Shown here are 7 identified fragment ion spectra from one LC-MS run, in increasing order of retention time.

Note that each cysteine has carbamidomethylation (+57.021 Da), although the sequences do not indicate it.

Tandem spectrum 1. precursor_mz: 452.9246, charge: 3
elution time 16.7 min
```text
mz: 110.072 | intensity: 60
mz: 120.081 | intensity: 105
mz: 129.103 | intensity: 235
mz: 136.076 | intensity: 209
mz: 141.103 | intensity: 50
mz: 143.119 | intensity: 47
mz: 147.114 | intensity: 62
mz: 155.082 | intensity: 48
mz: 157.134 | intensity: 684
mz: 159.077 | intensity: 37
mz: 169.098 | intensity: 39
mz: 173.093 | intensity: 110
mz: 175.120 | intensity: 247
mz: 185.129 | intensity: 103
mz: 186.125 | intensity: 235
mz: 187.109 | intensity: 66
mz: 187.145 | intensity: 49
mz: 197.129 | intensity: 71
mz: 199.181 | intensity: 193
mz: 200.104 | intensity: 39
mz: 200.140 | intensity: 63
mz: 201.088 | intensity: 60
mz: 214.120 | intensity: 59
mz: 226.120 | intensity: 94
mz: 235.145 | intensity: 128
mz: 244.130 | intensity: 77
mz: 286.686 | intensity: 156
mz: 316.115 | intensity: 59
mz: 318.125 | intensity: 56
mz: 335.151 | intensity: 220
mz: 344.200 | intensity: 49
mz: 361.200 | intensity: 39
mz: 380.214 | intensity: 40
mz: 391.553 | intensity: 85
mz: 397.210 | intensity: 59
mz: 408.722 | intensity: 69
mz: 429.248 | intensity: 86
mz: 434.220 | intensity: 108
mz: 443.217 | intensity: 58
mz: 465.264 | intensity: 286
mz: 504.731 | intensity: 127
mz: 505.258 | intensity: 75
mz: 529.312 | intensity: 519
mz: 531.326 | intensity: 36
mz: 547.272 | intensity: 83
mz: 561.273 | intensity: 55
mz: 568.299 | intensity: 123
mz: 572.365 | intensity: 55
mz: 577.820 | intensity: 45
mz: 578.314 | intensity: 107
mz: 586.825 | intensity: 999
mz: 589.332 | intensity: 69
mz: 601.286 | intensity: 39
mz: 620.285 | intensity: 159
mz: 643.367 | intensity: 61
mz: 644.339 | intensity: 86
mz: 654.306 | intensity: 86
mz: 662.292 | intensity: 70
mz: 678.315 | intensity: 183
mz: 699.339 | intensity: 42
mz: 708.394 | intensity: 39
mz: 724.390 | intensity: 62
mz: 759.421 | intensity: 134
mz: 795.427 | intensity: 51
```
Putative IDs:
#1 AIDKLEDQIRR | 99%
Backbone bonds with an ion: 8 of 10
Annotated peaks: y1 at 175.120; y4 at 572.365; y4++ at 286.686; y5++ at 344.200; y6++ at 408.722; y7++ at 465.264; y8++ at 529.312; y9++ at 586.825; y9+++ at 391.553; y10++ at 643.367; y10+++ at 429.248; b2 at 185.129; y9-H2O++ at 577.820; y9-NH3++ at 578.314; a2 at 157.134; internal DK at 244.130

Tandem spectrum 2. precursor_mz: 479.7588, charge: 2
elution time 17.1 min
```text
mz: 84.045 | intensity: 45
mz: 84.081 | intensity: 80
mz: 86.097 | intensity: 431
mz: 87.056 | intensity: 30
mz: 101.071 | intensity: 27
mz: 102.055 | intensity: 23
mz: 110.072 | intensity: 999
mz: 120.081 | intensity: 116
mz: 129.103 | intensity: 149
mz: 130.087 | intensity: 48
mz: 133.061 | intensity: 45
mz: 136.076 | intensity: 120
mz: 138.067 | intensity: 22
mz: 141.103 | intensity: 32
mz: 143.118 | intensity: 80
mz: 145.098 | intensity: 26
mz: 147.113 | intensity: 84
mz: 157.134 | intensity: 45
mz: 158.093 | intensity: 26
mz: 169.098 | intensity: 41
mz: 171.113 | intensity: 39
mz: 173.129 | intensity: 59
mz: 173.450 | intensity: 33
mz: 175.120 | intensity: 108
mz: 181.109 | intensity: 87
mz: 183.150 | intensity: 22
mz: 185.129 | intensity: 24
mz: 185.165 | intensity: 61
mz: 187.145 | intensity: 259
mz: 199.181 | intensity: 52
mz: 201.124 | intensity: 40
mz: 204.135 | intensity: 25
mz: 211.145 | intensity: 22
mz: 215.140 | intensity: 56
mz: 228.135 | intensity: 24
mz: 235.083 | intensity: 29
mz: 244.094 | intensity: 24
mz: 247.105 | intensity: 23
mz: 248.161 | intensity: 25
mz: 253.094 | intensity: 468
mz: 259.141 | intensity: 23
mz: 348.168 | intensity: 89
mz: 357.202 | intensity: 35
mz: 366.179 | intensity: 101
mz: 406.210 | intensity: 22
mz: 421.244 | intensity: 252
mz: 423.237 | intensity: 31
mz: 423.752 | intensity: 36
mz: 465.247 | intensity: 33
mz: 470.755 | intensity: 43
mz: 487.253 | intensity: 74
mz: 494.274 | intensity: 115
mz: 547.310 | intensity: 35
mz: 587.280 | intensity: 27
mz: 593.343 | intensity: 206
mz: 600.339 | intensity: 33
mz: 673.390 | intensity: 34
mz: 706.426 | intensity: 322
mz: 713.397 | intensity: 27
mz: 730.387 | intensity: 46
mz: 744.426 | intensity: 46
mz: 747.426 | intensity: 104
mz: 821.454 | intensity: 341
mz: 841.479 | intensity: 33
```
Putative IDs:
#1 HDIVAFTR | 99%
Backbone bonds with an ion: 6 of 7
Annotated peaks: y1 at 175.120; y3 at 423.237; y4 at 494.274; y5 at 593.343; y6 at 706.426; y7 at 821.454; b2 at 253.094; b3 at 366.179; b4 at 465.247; y1-NH3 at 158.093; y2-NH3 at 259.141; y3-NH3 at 406.210; b2-H2O at 235.083; b3-H2O at 348.168; parent-H2O++ at 470.755; internal VA-CO at 143.118; internal VA at 171.113; L/I immonium at 86.097; H immonium at 110.072; F immonium at 120.081

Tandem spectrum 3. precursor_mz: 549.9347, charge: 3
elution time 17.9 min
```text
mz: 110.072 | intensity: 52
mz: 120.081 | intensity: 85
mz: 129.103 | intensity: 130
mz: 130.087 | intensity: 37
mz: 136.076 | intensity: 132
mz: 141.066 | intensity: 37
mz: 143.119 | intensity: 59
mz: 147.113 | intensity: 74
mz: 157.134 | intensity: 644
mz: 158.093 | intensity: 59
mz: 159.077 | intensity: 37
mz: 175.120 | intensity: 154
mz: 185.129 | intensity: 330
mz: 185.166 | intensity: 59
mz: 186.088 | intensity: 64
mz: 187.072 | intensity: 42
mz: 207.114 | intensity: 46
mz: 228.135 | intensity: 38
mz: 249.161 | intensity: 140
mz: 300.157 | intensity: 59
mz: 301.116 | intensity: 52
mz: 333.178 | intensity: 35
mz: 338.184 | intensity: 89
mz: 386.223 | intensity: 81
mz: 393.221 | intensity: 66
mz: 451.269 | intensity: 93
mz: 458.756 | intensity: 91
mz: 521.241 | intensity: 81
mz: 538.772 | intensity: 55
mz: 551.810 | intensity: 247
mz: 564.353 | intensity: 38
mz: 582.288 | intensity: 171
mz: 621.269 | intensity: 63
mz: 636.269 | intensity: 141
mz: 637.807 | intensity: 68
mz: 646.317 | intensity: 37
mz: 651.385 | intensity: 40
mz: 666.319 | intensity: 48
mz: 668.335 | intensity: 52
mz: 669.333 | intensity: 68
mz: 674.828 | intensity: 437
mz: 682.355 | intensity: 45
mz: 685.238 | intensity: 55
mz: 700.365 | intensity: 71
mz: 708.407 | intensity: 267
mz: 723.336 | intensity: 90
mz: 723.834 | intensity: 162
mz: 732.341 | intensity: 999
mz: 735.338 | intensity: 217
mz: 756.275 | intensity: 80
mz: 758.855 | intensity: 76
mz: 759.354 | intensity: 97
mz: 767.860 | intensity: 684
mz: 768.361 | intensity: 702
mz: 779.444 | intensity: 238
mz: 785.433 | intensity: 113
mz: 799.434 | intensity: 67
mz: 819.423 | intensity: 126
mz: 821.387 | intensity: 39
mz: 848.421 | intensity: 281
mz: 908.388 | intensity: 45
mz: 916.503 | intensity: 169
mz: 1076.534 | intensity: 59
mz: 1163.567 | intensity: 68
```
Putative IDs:
#1 LADGQSCHAGSIIYR | 99%
Backbone bonds with an ion: 14 of 14
Annotated peaks: y1 at 175.120; y2 at 338.184; y3 at 451.269; y4 at 564.353; y5 at 651.385; y6 at 708.407; y7 at 779.444; y8 at 916.503; y8++ at 458.756; y9 at 1076.534; y9++ at 538.772; y10 at 1163.567; y10++ at 582.288; y11++ at 646.317; y12++ at 674.828; y13++ at 732.341; y14++ at 767.860; b2 at 185.129; b3 at 300.157; y1-NH3 at 158.093; y11-NH3++ at 637.807; y12-NH3++ at 666.319; y13-H2O++ at 723.336; y13-NH3++ at 723.834; y14-H2O++ at 758.855; y14-NH3++ at 759.354; a2 at 157.134; internal AD-CO at 159.077; internal GQ at 186.088; internal AD at 187.072; internal DGQ at 301.116; H immonium at 110.072; Y immonium at 136.076; y14++ 13C at 768.361
Apparently also in the isolation window: VQKENTVIVDGMGEK, charge 3, m/z 549.62; its peaks: y1 at 147.113; b2 at 228.135; y3 at 333.178; y5 at 521.241; y6 at 636.269; b6 at 700.365; y7 at 735.338; b7 at 799.434; y8 at 848.421

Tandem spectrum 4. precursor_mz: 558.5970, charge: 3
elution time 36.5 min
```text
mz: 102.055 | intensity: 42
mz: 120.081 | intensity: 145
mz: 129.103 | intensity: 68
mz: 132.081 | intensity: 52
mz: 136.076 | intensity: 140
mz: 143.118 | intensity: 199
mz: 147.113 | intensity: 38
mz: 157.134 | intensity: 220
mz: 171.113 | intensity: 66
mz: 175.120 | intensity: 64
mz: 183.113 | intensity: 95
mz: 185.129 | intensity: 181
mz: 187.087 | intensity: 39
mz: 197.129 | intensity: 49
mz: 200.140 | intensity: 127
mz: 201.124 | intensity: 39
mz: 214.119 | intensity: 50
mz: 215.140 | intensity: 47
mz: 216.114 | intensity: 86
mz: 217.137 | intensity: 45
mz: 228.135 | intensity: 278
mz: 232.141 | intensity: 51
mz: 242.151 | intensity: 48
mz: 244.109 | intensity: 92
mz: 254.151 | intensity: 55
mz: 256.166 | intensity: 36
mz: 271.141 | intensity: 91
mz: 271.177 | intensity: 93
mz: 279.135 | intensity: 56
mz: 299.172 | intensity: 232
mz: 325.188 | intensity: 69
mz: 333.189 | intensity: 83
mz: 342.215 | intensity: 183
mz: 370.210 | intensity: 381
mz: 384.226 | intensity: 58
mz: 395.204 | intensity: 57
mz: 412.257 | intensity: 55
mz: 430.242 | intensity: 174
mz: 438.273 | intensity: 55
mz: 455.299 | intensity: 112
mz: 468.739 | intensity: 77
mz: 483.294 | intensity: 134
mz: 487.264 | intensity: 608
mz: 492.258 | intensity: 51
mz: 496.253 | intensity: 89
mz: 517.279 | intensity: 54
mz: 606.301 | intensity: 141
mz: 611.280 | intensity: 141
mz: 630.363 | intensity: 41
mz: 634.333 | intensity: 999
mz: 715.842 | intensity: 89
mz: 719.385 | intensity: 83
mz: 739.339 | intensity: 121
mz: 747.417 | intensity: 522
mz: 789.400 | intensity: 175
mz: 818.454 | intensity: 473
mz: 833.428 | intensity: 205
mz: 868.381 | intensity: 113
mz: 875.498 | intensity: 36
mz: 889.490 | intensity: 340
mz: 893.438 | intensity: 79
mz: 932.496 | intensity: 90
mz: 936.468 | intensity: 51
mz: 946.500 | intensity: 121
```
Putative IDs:
#1 GLNSSYAIEQDYTGR | 90%
Backbone bonds with an ion: 8 of 14
Annotated peaks: y1 at 175.120; y2 at 232.141; y3 at 333.189; y4 at 496.253; y5 at 611.280; y6 at 739.339; y7 at 868.381; b2 at 171.113; a2 at 143.118; E immonium at 102.055; Y immonium at 136.076
Apparently also in the isolation window: AGVAAIFGPGTR, charge 2, m/z 558.81; its peaks: b3 at 228.135; b4 at 299.172; b5 at 370.210; y4 at 430.242; b6 at 483.294; y5 at 487.264; b7 at 630.363; y6 at 634.333; y7 at 747.417; y8 at 818.454; y9 at 889.490

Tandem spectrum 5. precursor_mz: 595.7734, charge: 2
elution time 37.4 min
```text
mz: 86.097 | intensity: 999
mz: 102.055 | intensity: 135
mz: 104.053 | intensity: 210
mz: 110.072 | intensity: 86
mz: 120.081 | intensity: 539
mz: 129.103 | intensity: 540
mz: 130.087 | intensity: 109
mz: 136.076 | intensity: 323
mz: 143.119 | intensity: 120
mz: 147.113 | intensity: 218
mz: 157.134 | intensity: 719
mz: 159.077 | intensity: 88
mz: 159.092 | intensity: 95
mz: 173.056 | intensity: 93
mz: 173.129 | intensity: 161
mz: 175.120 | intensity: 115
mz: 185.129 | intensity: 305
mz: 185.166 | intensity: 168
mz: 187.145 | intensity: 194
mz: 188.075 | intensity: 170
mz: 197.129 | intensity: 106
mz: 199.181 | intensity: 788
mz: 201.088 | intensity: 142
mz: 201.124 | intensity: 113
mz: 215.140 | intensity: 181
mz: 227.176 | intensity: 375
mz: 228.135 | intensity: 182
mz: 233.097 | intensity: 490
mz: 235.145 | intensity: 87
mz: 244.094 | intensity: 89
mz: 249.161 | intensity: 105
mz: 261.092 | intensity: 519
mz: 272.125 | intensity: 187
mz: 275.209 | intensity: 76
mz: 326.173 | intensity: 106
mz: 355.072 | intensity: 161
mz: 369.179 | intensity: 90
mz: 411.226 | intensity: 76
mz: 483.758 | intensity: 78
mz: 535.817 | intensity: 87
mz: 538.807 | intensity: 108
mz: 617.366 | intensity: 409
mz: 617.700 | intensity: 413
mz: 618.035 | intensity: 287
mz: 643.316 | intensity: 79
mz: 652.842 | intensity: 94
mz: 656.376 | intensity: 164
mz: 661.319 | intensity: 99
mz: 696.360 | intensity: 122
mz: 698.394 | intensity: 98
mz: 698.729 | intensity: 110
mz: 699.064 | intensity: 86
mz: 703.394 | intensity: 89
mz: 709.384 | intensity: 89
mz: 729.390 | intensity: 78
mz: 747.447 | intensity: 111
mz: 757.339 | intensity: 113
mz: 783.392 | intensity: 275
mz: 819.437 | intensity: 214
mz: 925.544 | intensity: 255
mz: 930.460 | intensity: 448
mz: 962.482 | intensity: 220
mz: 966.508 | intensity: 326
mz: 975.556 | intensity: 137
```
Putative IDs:
#1 MEFSVADTYK | 99%
Backbone bonds with an ion: 5 of 9
Annotated peaks: y1 at 147.113; y3 at 411.226; y6 at 696.360; y7 at 783.392; y8 at 930.460; b2 at 261.092; y1-H2O at 129.103; y1-NH3 at 130.087; a2 at 233.097; E immonium at 102.055; M immonium at 104.053; F immonium at 120.081; Y immonium at 136.076

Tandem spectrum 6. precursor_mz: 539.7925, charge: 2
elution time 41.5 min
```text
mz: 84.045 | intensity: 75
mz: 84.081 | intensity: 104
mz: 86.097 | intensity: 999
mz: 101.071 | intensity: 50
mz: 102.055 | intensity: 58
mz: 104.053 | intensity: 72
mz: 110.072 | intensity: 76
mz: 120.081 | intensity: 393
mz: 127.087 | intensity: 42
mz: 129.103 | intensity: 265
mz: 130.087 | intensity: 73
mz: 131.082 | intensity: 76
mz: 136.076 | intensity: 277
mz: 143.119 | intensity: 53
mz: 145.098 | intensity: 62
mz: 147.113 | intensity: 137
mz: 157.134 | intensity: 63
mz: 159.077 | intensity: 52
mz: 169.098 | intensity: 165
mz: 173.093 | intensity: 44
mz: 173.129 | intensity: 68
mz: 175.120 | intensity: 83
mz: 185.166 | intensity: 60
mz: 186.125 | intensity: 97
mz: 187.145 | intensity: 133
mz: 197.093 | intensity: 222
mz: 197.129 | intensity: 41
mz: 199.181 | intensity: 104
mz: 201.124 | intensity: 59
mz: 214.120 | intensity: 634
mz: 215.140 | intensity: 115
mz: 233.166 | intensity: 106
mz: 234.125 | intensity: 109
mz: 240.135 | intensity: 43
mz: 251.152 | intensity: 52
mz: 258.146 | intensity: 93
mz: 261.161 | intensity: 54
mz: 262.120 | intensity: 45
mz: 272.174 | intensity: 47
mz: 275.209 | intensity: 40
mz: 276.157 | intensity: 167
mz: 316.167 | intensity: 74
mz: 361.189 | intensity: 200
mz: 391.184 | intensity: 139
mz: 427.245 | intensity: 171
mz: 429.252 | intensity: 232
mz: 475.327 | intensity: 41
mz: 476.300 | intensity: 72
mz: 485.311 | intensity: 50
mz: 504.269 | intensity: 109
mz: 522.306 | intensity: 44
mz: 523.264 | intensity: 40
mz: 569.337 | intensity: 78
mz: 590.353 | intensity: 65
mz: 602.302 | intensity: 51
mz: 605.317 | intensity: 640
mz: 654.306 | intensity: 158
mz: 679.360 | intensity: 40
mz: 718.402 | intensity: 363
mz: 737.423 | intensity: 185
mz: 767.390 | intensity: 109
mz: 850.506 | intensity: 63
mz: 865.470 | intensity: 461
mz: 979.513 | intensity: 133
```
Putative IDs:
#1 VNFITLDEK | 99%
Backbone bonds with an ion: 8 of 8
Annotated peaks: y1 at 147.113; y2 at 276.157; y3 at 391.184; y4 at 504.269; y5 at 605.317; y6 at 718.402; y7 at 865.470; y8 at 979.513; b2 at 214.120; b3 at 361.189; y1-H2O at 129.103; y1-NH3 at 130.087; y2-H2O at 258.146; b2-NH3 at 197.093; a2 at 186.125; internal IT-CO at 187.145; internal IT-H2O at 197.129; internal IT at 215.140; internal FI-CO at 233.166; internal NF-CO at 234.125; internal FI at 261.161; internal NF at 262.120; E-H2O immonium at 84.045; K-NH3 immonium at 84.081; L/I immonium at 86.097; E immonium at 102.055; F immonium at 120.081

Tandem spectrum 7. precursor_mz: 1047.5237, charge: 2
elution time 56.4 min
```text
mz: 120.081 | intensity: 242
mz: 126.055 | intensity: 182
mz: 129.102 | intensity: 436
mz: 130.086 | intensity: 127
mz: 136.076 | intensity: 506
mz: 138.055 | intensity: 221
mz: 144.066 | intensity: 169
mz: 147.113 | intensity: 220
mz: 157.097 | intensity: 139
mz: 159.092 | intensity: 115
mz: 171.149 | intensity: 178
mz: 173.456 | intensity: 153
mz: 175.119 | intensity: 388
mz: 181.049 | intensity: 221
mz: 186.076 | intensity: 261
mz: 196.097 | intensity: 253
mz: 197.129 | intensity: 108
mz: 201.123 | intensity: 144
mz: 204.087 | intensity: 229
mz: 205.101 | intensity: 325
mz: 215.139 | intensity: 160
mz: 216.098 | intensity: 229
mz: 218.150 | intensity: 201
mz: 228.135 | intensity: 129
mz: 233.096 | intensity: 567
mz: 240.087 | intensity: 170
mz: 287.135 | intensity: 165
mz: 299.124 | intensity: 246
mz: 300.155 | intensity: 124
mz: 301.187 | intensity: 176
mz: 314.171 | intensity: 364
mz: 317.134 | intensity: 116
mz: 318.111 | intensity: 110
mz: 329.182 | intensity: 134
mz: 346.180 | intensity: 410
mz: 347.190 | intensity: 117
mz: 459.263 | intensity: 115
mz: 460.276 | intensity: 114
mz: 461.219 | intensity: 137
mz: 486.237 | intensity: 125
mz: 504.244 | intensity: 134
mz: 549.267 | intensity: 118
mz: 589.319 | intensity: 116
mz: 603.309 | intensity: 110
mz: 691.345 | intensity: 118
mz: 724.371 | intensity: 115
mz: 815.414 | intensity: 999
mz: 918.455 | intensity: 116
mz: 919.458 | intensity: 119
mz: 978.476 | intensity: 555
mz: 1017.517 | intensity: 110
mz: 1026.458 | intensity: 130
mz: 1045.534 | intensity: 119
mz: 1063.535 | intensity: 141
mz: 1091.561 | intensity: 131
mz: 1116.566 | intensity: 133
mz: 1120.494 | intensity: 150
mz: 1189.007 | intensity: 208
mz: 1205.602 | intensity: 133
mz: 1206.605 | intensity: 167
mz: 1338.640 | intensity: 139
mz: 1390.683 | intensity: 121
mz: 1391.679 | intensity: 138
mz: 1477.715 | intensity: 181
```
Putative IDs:
#1 TMILSASGQNIYPEEIEAK | 99%
Backbone bonds with an ion: 14 of 18
Annotated peaks: y1 at 147.113; y2 at 218.150; y3 at 347.190; y4 at 460.276; y5 at 589.319; y7 at 815.414; y8 at 978.476; y9 at 1091.561; y10 at 1205.602; y10++ at 603.309; y12 at 1390.683; y13 at 1477.715; b2 at 233.096; b3 at 346.180; b4 at 459.263; b11 at 1116.566; y1-H2O at 129.102; y1-NH3 at 130.086; y2-NH3 at 201.123; y3-H2O at 329.182; a2 at 205.101; internal ASG at 216.098; internal NI at 228.135; internal IEA at 314.171; Y immonium at 136.076; y10 13C at 1206.605; y12 13C at 1391.679

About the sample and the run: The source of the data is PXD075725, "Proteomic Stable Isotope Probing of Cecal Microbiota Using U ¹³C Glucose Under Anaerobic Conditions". Sample details: organism: mouse cecal microbiota; treatment: 100% U-13C glucose labelling; medium: deoxygenated M9 medium with 0.3 g/L sodium thioglycolate; setting: anaerobic incubation. The protease used was trypsin. Acquired on Orbitrap Fusion Lumos with HCD.